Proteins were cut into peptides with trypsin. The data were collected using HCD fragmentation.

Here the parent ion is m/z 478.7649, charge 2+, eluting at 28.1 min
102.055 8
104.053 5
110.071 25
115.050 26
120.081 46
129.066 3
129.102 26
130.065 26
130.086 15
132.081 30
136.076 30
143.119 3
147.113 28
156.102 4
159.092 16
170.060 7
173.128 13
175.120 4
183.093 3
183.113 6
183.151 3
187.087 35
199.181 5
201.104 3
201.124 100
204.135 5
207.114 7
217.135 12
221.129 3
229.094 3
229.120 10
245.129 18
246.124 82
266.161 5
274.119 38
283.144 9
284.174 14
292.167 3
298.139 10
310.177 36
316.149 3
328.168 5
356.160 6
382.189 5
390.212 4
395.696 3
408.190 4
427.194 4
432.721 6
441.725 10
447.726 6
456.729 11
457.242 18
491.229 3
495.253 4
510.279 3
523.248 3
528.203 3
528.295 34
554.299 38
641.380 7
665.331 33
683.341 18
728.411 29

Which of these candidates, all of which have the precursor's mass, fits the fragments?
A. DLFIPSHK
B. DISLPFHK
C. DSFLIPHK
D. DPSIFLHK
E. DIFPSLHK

Answer: B
Looking at matched b and y ions, we get 4 for A, 7 for B, 2 for C, 2 for D and 4 for E.

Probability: 95%
Assigned peaks: a2 (201.124) | imm F (120.081) | y4 (528.295) | y6 (728.411) | y1 (147.113) | y1-18 (129.102) | imm H (110.071) | y1-17 (130.086) | y2 (284.174) | b3-18 (298.139) | b2 (229.120) | y5 (641.380) | internal PFH (382.189) | y2-18 (266.161) | b3 (316.149)